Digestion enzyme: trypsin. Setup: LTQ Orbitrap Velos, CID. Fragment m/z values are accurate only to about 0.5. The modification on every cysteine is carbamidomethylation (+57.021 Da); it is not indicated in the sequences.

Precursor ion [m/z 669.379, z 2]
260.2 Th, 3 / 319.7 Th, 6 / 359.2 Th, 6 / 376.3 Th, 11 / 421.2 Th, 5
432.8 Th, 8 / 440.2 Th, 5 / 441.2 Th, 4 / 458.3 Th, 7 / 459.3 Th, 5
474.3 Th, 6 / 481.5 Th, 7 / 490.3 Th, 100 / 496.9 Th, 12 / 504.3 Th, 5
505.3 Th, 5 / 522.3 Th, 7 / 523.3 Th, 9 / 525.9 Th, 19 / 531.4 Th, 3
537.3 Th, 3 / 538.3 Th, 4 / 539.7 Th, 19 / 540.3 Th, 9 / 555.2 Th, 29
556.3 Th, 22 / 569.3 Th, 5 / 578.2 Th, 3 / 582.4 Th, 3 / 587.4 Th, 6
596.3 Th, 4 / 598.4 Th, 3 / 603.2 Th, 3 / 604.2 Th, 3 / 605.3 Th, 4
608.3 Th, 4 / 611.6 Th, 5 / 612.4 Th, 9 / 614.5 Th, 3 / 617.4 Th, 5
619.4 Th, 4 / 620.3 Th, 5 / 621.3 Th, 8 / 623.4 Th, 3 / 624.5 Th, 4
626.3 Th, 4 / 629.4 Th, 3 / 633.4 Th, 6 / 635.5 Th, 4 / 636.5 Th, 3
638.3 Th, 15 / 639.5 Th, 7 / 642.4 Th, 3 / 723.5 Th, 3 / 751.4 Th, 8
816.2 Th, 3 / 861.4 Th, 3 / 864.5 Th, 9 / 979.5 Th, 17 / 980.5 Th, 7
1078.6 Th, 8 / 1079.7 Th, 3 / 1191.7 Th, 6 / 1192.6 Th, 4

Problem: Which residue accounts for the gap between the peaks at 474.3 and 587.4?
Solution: The gap amounts to 113.1; the matching residue is leucine or isoleucine (L/I) at residue mass 113.1.

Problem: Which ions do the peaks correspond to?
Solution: y2 (260.2); y3 (359.2); b6^2+ (376.3); b7^2+ (432.8); y4 (474.3); b8^2+ (490.3); y5 (587.4); b5-H2O (620.3); b5-NH3 (621.3); b5 (638.3); b5 isotope (639.5); b6 (751.4); b7 (864.5); b8 (979.5); b8 isotope (980.5); b9 (1078.6); b9 isotope (1079.7); b10 (1191.7); b10 isotope (1192.6)

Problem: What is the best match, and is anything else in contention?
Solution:
#1 RNETHIIDVLK (98%)

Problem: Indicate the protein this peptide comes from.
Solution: Small ribosomal subunit protein uS2 (rpsB, Q601Z3, Mesomycoplasma hyopneumoniae), residues 68 to 78.